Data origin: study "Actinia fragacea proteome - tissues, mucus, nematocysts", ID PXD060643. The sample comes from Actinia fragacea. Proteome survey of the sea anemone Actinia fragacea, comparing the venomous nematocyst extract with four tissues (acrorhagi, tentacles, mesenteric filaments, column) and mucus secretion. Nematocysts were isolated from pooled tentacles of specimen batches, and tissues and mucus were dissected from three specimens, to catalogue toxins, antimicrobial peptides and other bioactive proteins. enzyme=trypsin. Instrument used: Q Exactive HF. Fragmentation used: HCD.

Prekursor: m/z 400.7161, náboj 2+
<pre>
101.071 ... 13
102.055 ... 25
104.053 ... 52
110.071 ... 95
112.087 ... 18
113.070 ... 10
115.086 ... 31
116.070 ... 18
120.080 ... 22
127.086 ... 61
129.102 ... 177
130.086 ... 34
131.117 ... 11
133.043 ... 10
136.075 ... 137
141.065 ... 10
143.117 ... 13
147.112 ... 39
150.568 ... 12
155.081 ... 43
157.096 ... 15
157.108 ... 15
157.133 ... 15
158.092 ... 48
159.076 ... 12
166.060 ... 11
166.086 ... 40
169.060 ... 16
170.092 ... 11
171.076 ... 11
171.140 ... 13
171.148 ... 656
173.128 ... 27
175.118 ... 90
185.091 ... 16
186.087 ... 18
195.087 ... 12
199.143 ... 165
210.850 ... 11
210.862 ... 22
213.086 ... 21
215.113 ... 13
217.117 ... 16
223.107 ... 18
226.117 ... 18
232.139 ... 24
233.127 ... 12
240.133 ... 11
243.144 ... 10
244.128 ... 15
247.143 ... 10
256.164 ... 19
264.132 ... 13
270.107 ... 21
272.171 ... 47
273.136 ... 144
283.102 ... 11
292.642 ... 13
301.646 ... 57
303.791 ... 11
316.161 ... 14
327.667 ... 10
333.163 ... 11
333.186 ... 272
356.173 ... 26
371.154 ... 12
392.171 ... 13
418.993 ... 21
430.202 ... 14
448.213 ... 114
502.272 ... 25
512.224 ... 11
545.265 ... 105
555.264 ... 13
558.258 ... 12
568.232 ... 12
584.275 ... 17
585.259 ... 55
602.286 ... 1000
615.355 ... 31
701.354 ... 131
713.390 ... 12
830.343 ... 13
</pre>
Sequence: VVGPDTGR
Chance of being right: 0.99
Modifications: none; Calculated monoisotopic mass: 799.4188 Da; Bond coverage: 7 of 7; Protein: Tripeptidyl-peptidase 1 (LOC116287345, A0A6P8HB33); Neutral mass: 799.418 Da; Order not shown by the fragments: none
Fragment matches: y1 = 175.118 | y2 = 232.139 | y3 = 333.186 | y4 = 448.213 | y5 = 545.265 | y5^2 = 273.136 | y6 = 602.286 | y6^2 = 301.646 | y7 = 701.354 | b2 = 199.143 | b3 = 256.164 | y1-H2O = 157.108 | y1-NH3 = 158.092 | y2-NH3 = 215.113 | y3-NH3 = 316.161 | y4-H2O = 430.202 | y5-H2O^2 = 264.132 | y6-H2O = 584.275 | y6-NH3 = 585.259 | y6-H2O^2 = 292.642 | a2 = 171.148 | internal GP-CO = 127.086 | internal VG-CO = 129.102 | internal TG-H2O = 141.065 | internal GP = 155.081 | internal VG = 157.096 | internal TG = 159.076 | internal PD-CO = 185.091 | internal PD = 213.086 | internal GPD = 270.107 | internal GPDT = 371.154 | immonium R-NH3 = 112.087